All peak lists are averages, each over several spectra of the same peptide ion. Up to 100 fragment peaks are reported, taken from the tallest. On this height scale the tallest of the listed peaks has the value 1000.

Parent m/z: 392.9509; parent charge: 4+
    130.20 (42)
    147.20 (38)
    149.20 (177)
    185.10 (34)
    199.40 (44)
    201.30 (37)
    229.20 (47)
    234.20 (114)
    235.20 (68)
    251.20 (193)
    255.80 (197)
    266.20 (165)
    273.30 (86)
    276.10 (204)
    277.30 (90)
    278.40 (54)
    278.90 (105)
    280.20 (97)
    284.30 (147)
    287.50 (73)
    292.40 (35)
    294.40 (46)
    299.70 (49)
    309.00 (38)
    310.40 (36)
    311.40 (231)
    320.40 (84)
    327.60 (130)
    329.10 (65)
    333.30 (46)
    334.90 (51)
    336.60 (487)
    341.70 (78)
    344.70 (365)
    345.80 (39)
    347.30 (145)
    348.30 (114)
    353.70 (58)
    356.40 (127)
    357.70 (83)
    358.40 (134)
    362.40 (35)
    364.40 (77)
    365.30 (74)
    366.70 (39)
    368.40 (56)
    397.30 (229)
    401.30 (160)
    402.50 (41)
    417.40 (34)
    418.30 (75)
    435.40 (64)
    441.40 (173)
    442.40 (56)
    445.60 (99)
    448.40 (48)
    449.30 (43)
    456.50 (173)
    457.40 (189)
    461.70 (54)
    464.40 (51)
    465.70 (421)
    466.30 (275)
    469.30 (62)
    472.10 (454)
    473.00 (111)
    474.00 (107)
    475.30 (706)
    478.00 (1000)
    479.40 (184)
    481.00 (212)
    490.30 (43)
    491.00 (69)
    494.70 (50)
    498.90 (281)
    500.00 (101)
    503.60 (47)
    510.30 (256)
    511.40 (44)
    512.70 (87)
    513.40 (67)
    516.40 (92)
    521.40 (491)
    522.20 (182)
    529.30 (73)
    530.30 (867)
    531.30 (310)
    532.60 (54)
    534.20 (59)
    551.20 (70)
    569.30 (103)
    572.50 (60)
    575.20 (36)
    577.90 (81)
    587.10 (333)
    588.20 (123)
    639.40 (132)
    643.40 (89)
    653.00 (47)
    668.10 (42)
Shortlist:
* HPSNHDLEELIHK [confident]
Formula: C68H105N21O22 | Calculated mass: 1567.7743 Da | Explained intensity: 42% | Bond coverage: 9 of 12 | Protein match: AMP deaminase (ada1, P50998) | Protein's organism: Schizosaccharomyces pombe | Order not fixed by the main ion series: P2-H5
Identified fragments:
| m/z | ion |
|---|---|
| 147.20 | y1 |
| 266.20 | y2-H2O |
| 284.30 | y2 |
| 344.70 | b6 2+ |
| 397.30 | y3 |
| 401.30 | b7 2+ |
| 441.40 | y7 2+ |
| 465.70 | b8 2+ |
| 475.30 | b12 3+ |
| 478.00 | y12 3+ |
| 498.90 | y8 2+ |
| 510.30 | y4 |
| 511.40 | y4 isotope |
| 521.40 | b9-H2O 2+ |
| 530.30 | b9 2+ |
| 587.10 | b10 2+ |
| 639.40 | y5 |
| 643.40 | b11 2+ |

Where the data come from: Sample from Schizosaccharomyces pombe. Fragmented using CID. Low-resolution MS/MS; allow 0.5 m/z on fragment masses.